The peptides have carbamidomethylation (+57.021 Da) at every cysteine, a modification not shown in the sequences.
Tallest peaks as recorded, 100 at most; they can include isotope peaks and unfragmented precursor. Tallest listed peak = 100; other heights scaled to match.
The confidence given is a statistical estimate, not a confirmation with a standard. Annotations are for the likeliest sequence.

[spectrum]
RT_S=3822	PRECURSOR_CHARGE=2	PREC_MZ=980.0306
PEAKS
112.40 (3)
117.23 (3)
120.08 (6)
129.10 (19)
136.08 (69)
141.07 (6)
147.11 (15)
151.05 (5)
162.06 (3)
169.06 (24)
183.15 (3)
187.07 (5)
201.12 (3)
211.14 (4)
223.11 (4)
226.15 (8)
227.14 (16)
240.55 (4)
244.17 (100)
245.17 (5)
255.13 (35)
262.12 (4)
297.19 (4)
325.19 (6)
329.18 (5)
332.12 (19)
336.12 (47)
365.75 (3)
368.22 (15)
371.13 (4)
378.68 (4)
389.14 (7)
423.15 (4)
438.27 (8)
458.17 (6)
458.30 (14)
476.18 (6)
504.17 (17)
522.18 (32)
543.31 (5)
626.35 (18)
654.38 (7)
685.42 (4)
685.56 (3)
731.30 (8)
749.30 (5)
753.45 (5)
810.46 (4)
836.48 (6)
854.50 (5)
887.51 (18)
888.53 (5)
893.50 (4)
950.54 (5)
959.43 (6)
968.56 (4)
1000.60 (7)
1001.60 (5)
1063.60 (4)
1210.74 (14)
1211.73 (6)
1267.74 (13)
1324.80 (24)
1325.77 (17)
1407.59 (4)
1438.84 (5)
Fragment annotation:
m/z 147.11: y_1 +K
m/z 244.17: y_2 +P
m/z 458.30: y_4 +TI
m/z 685.42: y_6 +QV
m/z 887.51: y_8 +TT
m/z 1000.60: y_9 +I
m/z 1210.74: y_11 +PI
m/z 1267.74: y_12 +G
m/z 1324.80: y_13 +G
m/z 187.07: b_2 +[Acetyl]-GS
m/z 522.18: b_5 +YGD
m/z 749.30: b_8 +LGG
m/z 959.43: b_10 +PI
m/z 129.10: y_1-18
m/z 226.15: y_2-18
m/z 227.14: y_2-17
m/z 654.38: y_13-17^2
m/z 169.06: b_2-18
m/z 332.12: b_3-18
m/z 389.14: b_4-18
m/z 504.17: b_5-18
m/z 731.30: b_8-18
m/z 183.15: int PI-28
m/z 201.12: int VT
m/z 211.14: int PI
m/z 325.19: int LGGP
m/z 329.18: int TQV
m/z 336.12: int YGD
m/z 423.15: int SYGD
m/z 136.08: Imm-Y
m/z 245.17: y_2 13C
m/z 1001.60: y_9 13C
m/z 1211.73: y_11 13C
ID: [Acetyl]-GSYGDLGGPIITTQVTIPK
Confidence: 80%
Alternative assignments: none
Precursor neutral mass: 1958.047 Da

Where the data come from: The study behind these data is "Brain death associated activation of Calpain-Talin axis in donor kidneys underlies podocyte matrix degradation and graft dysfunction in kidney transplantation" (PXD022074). Sample organism: Homo sapiens. Digestion: trypsin. The instrument in this experiment was Q Exactive HF.